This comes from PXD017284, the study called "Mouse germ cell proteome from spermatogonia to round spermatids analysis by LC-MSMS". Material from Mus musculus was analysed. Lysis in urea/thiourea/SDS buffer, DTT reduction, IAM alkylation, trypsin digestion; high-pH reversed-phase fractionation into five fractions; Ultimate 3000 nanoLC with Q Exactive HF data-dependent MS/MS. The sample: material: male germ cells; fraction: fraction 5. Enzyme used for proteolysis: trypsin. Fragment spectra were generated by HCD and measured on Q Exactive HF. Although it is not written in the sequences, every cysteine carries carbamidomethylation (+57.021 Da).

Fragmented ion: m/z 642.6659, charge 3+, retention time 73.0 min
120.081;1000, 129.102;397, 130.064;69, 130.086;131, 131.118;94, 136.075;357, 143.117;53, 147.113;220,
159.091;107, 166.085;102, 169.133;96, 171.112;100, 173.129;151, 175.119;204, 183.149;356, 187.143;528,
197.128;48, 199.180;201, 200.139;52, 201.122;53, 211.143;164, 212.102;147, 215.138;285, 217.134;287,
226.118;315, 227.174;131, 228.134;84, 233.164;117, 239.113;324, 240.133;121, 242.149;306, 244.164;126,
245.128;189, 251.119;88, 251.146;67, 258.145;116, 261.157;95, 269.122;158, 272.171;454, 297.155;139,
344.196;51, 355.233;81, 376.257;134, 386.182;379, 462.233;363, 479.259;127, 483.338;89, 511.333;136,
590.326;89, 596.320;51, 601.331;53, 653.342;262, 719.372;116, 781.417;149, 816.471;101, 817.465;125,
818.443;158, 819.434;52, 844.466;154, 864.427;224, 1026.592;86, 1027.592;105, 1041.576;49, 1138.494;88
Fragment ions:
166.085 y1
462.233 y4
590.326 y5
719.372 y6
818.443 y7
239.113 b2
386.182 b3
596.320 b5
653.342 b6
864.427 b8
781.417 b14++
269.122 GPN internal
297.155 PQA internal
344.196 PFV internal
479.259 PLGPN internal
601.331 PFVEK internal
120.081 imm. F
Peptide: THFPLGPNPFVEKPQAF 0.99
Molecular formula: C93H132N22O23; Precursor mass error: -4.0 ppm; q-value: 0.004; Protein match: Calpain-7 (Capn7, Q9R1S8); Protein positions: 175-191; Observed mass: 1924.976 Da; Peptide ends: one end was not made by the enzyme; Order not shown by the fragments: T1-H2, P4-L5, P7-N8, P9-F10, Q15-A16